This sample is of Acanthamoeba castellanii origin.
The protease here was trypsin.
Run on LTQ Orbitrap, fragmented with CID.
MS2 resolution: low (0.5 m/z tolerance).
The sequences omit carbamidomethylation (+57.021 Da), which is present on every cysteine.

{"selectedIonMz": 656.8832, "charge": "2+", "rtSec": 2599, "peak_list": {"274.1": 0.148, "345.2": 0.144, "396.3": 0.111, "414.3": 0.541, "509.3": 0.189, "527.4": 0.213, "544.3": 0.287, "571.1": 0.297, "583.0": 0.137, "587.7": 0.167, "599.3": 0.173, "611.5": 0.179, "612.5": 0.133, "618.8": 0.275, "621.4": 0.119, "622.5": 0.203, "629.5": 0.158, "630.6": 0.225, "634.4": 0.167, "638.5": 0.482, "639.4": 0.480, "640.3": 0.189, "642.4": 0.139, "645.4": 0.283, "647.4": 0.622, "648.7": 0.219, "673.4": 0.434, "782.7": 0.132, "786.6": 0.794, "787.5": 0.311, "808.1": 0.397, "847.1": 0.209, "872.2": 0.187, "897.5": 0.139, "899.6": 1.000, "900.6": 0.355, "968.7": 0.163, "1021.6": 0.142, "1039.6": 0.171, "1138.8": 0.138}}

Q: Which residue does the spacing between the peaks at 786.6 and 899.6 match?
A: Gap: 113.0 | Match: leucine or isoleucine (L/I) | Residue mass: 113.1

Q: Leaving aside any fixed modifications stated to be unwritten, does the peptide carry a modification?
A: No reportable modification.

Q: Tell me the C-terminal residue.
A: Residue: arginine (R).

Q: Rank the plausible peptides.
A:
1) TAAGIIIEQAAVR (0.99)

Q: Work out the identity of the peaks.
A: y2 +VR = 274.1, y3 +A = 345.2, y5 +QA = 544.3, y6 +E = 673.4, y7 +I = 786.6, y8 +I = 899.6, y11(2+) +AGI = 571.1, b5 = 414.3, b6 +I = 527.4, b9 +IEQ = 897.5, b10 +A = 968.7, b11 +A = 1039.6, b12 +V = 1138.8, b5-18 = 396.3, b6-18 = 509.3, b7-18 = 622.5, b11-18 = 1021.6, prec-18(2+) = 647.4, y7+i = 787.5, y8+i = 900.6